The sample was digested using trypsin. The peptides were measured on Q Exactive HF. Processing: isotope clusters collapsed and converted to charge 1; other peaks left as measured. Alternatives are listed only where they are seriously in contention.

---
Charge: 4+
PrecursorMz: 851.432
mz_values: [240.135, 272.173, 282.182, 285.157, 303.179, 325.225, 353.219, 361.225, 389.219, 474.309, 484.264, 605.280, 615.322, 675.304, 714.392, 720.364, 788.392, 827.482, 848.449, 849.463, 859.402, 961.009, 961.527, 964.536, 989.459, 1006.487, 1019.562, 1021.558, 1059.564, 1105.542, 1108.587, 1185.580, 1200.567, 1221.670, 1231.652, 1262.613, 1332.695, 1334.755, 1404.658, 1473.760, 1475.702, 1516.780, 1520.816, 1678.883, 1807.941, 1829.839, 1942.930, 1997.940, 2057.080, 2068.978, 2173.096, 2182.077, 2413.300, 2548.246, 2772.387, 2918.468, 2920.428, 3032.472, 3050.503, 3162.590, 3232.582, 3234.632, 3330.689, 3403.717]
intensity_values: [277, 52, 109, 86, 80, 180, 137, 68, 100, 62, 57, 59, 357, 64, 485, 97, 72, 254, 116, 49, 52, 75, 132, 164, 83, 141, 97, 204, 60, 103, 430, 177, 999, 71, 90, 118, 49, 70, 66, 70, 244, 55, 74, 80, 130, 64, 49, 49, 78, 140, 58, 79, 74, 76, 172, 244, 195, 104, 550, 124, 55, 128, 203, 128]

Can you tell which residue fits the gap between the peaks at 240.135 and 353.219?
A difference of 113.084 is observed; it matches leucine or isoleucine (L/I), residue mass 113.084.

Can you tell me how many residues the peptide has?
Peptide length = 33 residues.

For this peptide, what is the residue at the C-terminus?
R (arginine).

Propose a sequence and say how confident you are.
APAIMFNEDKLDHLESAADLISGHLVGSGAAPR 99%

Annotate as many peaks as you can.
240.135 b3, 272.173 y2, 282.182 internal-PAI, 325.225 a4, 353.219 b4, 484.264 b5, 615.322 y7, 714.392 y8, 827.482 y9, 961.009 y20 2+, 964.536 y10, 989.459 b9, 1021.558 y11, 1108.587 y12, 1221.670 y13, 1334.755 y14, 1520.816 y16, 1678.883 y18, 1807.941 y19, 2068.978 b19, 2173.096 y22, 2182.077 b20, 2772.387 y27, 3032.472 y29-H2O, 3050.503 y29, 3234.632 y31

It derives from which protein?
Uncharacterized protein (SRIMR7_12680, A0ABY3YYD3), residues 98 to 130.

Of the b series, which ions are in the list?
b3, b4, b5, b9, b19 and b20.

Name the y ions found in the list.
y2, y7, y8, y9, y10, y11, y12, y13, y14, y16, y18, y19, y20, y22, y27, y29 and y31.